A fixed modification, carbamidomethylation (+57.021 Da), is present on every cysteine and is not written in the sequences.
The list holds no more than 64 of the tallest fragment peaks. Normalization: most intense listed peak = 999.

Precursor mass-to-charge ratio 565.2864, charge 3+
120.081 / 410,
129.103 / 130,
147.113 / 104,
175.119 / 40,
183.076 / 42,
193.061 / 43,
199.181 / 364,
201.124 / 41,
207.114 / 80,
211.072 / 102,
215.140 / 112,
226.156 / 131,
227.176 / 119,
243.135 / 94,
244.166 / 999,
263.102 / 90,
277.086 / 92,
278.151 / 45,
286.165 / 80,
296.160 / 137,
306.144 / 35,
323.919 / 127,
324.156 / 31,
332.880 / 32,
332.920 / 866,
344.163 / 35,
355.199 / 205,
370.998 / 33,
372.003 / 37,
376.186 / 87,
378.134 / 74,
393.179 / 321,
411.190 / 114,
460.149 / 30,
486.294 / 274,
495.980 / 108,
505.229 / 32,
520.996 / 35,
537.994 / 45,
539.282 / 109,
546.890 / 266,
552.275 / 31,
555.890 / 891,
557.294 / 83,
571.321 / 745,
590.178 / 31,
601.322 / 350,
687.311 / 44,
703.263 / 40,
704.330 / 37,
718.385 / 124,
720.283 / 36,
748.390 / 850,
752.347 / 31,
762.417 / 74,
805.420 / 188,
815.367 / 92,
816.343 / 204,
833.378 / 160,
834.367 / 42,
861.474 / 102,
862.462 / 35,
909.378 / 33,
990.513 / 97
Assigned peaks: {"120.081": "imm F", "129.103": "y1-H2O", "147.113": "y1", "199.181": "a2", "215.140": "internal EI-CO", "226.156": "y2-H2O", "227.176": "b2", "243.135": "internal EI", "244.166": "y2", "263.102": "internal FD", "277.086": "internal M(ox)E", "355.199": "y3-H2O", "376.186": "internal IFD", "378.134": "internal TM(ox)E", "486.294": "y4", "505.229": "internal EIFD", "539.282": "b5-H2O", "557.294": "b5", "601.322": "y5", "704.330": "b6", "748.390": "y6", "815.367": "b7-H2O", "816.343": "b7-NH3", "833.378": "b7", "861.474": "y7", "990.513": "y8"}
What it could be:
1) LLDNTM(ox)EIFDIEPK (0.99)
Modifications: oxidation on M6
Formula: C75H120N16O26S
Calculated mass: 1692.8280 Da
Precursor error: +5.5 ppm
Intensity explained: 52%
Bonds covered: 9 of 13
From protein: FERM, ARHGEF and pleckstrin domain-containing protein 2 (FARP2, O94887)
Protein positions: 50-63
Organism: Homo sapiens
Order not fixed by the main ion series: D3-T5, I11-E12

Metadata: Taxon: Homo sapiens. The peptides come from proteins digested with trypsin. Method used for fragmentation: HCD.